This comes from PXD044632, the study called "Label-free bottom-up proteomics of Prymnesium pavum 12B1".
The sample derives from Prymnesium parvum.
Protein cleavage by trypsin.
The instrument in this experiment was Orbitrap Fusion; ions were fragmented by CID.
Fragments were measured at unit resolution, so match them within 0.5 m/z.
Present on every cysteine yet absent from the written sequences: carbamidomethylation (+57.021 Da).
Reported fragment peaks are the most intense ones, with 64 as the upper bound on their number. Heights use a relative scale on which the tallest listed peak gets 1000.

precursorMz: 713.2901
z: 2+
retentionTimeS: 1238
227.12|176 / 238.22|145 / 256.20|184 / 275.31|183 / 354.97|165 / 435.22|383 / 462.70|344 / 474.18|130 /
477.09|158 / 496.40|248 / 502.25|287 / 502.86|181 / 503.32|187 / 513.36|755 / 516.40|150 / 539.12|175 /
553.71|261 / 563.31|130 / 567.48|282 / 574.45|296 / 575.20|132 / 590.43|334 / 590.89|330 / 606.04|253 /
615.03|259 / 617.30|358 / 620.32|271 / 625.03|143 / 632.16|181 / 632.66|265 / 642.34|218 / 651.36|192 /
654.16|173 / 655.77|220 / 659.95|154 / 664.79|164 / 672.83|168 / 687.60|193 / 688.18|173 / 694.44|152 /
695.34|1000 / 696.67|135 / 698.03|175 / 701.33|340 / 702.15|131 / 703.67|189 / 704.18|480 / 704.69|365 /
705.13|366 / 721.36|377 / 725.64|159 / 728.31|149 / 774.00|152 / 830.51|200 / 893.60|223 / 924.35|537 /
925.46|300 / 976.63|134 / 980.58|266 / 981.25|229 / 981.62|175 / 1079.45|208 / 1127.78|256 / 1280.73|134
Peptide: DACVSTADENESK, 99%
Modified residues: only the fixed ones; Molecular formula: C54H88N16O27S; Precursor mass error: -4.8 ppm; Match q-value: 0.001; Protein match: PDZ domain-containing protein (AB1Y20_010309, A0AB34K717); Protein positions: 31-43; Order not fixed by the main ion series: S5-A7, N10-K13
What each peak is: 704.18 [prec-H2O²⁺]; 721.36 [y6]; 620.32 [y11²⁺]; 980.58 [y9]; 606.04 [y5]; 655.77 [y12²⁺]; 1079.45 [y10]; 477.09 [y4]